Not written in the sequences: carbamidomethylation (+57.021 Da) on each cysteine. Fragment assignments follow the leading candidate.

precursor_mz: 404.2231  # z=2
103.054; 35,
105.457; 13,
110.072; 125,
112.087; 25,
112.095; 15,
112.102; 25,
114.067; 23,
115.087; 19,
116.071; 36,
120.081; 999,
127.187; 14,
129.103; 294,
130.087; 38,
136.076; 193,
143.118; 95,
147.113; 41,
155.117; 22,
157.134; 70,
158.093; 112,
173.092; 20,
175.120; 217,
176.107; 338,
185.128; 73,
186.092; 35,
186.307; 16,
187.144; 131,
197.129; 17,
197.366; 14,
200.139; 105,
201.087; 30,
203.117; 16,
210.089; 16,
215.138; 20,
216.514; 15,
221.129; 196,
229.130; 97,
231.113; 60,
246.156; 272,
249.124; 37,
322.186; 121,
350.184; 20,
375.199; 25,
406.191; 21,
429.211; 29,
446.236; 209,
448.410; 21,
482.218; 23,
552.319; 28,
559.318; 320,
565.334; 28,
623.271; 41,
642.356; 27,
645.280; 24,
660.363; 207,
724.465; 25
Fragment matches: 175.120 = y1 +R; 246.156 = y2 +A; 375.199 = y3 +E; 446.236 = y4 +A; 559.318 = y5 +I; 660.363 = y6 +T; 249.124 = b2 +FT; 158.093 = y1-NH3; 229.130 = y2-NH3; 429.211 = y4-NH3; 642.356 = y6-H2O; 231.113 = b2-H2O; 221.129 = a2; 157.134 = internal IA-CO; 173.092 = internal AE-CO; 185.128 = internal IA; 187.144 = internal TI-CO; 197.129 = internal TI-H2O; 201.087 = internal AE; 215.138 = internal TI; 112.087 = immonium R-NH3; 120.081 = immonium F
Candidate peptides: {"FTIAEAR": "confident, 99%"}
Theoretical neutral mass: 806.4287 Da
Share of listed intensity explained: 63%
From protein: Selenocysteine-specific translation elongation factor (selB, S6A4Q6)
Order not shown by the fragments: none

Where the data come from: Sample details: organism: Treponema pedis; material: cell pellet. Proteins were proteolysed with trypsin. The spectra were recorded on Q Exactive.